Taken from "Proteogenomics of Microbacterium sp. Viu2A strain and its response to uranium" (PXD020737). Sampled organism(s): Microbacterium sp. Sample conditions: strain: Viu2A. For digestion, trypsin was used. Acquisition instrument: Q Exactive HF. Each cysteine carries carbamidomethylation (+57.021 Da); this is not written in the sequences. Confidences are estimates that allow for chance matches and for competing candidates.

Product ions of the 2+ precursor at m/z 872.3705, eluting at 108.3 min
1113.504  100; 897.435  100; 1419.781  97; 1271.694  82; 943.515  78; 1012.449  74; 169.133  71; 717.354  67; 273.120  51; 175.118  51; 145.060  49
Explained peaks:
  175.118 y1 +R
  897.435 y7
  1012.449 y8 +D
  1113.504 y9 +T
  145.060 b2 +SG
  273.120 b4 +AG
Likeliest peptide: SGAGGDDATDFAEMLMR
Match probability: 90%
Modified residues: none
Formula: C70H110N20O28S2
Calculated monoisotopic mass: 1742.7240 Da
Precursor mass error: +1.4 ppm
Share of listed intensity explained: 52%
Bonds covered: 6 of 16
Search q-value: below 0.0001
From protein: Peptide chain release factor 2 (prfB, A0ACD4BA32)
Protein positions: 133-149